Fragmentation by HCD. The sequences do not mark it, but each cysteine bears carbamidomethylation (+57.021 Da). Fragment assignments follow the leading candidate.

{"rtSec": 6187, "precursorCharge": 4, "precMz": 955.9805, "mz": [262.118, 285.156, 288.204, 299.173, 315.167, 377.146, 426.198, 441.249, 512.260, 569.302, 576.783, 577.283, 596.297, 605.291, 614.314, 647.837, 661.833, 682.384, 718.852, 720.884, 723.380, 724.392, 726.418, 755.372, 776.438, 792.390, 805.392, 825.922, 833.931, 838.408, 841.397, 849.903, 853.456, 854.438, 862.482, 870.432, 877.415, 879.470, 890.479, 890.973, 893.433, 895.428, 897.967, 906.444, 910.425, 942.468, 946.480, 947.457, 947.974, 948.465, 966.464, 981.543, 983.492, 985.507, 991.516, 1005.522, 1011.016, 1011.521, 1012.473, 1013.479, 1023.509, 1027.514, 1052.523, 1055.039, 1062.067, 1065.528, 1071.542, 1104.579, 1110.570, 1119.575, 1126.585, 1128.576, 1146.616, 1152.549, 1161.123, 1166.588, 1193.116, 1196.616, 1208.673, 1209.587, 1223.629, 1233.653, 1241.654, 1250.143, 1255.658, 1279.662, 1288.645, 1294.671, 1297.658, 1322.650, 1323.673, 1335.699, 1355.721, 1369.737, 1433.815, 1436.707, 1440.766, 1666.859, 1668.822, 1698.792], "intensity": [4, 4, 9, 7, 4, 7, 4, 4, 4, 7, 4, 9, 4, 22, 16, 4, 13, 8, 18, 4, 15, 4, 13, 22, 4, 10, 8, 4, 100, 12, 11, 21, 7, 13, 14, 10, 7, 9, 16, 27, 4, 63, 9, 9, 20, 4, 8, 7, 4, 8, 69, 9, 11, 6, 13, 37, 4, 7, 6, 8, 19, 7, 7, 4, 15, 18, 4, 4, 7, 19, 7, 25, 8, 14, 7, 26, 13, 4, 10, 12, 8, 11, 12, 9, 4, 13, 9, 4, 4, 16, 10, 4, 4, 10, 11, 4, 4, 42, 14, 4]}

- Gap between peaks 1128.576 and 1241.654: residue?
  The gap amounts to 113.078; the matching residue is leucine or isoleucine (L/I) at residue mass 113.084.

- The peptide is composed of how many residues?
  A total of 33 residues.

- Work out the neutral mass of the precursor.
  Take the m/z, subtract 1.00728, multiply what remains by 4, and you get 3819.893 Da.

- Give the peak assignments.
  y2+ at 288.204, y7+ at 862.482, y8+ at 991.516, y9+ at 1128.576, y10+ at 1241.654, y11+ at 1369.737, y12+ at 1440.766, y12++ at 720.884, y14+ at 1666.859, y14++ at 833.931, y15++ at 890.479, y17++ at 1005.522, y18++ at 1062.067, y19++ at 1119.575, y20++ at 1193.116, y21++ at 1250.143, b3+ at 315.167, b8+ at 910.425, b9+ at 1023.509, b9++ at 512.260, b10+ at 1152.549, b10++ at 576.783, b11+ at 1209.587, b11++ at 605.291, b12+ at 1322.650, b12++ at 661.833, b13+ at 1436.707, b13++ at 718.852, b14++ at 792.390, b15+ at 1698.792, b15++ at 849.903, b16++ at 906.444, y9-H2O+ at 1110.570, y16-NH3++ at 946.480, y22-H2O++ at 1297.658, b11-H2O++ at 596.297, b15-NH3++ at 841.397, b17-H2O++ at 947.974, b17-NH3++ at 948.465, b18-H2O++ at 1012.473, a12+ at 1294.671, int(NF) at 262.118, int(GLN) at 285.156, int(NFN(deam)) at 377.146, int(PEAQ) at 426.198, y15++ isotope at 890.973

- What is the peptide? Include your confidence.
  1. KADTHDEILEGLNFN(deam)LTEIPEAQIHEGFQELLR, 0.99

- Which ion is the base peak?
  The peak at m/z 833.931 comes from y14++, that is, the last 14 residues (PEAQIHEGFQELLR), charge 2+.